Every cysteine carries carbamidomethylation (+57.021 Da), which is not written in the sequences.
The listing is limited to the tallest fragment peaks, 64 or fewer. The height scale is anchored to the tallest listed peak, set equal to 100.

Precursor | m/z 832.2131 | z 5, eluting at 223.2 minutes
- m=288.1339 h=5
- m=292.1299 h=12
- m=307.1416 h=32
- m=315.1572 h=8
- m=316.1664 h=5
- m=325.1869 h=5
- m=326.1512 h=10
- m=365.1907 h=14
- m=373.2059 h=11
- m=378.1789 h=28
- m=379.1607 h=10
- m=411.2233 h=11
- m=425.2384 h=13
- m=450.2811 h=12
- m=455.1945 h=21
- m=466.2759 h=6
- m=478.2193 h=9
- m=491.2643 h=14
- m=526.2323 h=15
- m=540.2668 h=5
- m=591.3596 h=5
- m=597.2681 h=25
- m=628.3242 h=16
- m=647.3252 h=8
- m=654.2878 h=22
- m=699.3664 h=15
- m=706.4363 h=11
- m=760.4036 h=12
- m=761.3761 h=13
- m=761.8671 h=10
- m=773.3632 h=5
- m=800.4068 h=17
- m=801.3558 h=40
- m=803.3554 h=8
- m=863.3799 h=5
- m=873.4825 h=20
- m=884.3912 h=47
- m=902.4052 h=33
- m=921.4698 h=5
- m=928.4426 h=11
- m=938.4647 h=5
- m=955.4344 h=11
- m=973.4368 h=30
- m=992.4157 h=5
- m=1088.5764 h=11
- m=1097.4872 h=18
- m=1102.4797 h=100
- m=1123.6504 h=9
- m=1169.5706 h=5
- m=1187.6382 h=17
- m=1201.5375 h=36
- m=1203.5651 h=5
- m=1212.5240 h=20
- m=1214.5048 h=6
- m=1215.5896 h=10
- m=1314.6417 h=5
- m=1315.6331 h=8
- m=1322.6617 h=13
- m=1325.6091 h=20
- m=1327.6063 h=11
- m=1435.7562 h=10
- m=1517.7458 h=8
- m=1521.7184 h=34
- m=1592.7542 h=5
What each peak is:
ion	m/z
y2 +CK	307.1416
y3 +A	378.1789
y4 +I	491.2643
y5 +H	628.3242
y6 +A	699.3664
y7 +T	800.4068
y9 +CH	1097.4872
y10 +D	1212.5240
y11 +L	1325.6091
y13 +PV	1521.7184
y13++	761.3761
y14 +A	1592.7542
b3 +PPM	326.1512
b4 +E	455.1945
b5 +A	526.2323
b6 +A	597.2681
b7 +G	654.2878
b8 +F	801.3558
b9 +T	902.4052
b10 +A	973.4368
b11 +Q(+0.98)	1102.4797
b12 +V	1201.5375
b13 +I	1314.6417
b9-H2O	884.3912
b10-H2O	955.4344
a8	773.3632
internal AGY	292.1299
internal LNH	365.1907
internal SAGY	379.1607
internal PVLD	425.2384
Interpretation: PPMEAAGFTAQ(+0.98)VIILNHPGQISAGYAPVLDCHTAHIACK (99%)
Modifications: deamidation on Q11; Molecular formula: C184H286N50O54S3; Calculated monoisotopic mass: 4156.0333 Da; Bonds covered: 22 of 38; Source protein: Elongation factor 1-alpha 1 (EEF1A1, P68104); Residues the ladder does not order: P1-M3, I14-Y25, P27-V28, C31-H32, C38-K39

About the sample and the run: Species of origin: Homo sapiens. For these spectra the fragmentation method was HCD.